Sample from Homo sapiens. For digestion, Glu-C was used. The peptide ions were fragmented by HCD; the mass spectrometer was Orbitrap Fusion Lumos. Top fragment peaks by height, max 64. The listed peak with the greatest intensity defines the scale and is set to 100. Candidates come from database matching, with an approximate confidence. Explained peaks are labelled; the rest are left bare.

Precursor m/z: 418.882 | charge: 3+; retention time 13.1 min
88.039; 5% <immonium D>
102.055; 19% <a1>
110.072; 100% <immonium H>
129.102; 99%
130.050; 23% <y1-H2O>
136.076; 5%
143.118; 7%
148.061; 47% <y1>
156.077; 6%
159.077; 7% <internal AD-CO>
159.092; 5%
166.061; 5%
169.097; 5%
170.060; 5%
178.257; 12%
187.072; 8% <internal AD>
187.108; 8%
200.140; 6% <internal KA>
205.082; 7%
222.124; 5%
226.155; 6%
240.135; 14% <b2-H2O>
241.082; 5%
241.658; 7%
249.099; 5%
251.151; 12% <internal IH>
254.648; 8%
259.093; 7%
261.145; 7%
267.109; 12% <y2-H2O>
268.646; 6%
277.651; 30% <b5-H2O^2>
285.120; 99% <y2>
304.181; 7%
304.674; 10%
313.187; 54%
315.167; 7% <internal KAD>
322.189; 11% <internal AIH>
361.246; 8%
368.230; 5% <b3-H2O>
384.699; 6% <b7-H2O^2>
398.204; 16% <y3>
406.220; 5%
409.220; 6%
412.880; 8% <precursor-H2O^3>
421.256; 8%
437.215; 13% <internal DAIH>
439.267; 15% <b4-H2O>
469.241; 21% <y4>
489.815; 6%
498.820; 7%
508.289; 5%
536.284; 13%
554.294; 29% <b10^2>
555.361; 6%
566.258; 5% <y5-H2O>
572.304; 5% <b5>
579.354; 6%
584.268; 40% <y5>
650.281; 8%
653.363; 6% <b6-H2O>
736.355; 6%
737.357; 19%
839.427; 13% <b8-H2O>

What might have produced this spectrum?
EKKADVDAIHE
ID confidence: confident

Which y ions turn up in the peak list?
y1, y2, y3, y4 and y5.

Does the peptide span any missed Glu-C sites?
1 found, after E1.

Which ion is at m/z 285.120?
The peak at m/z 285.120 is the ion y2, which here means the last 2 residues (HE), charge 1+.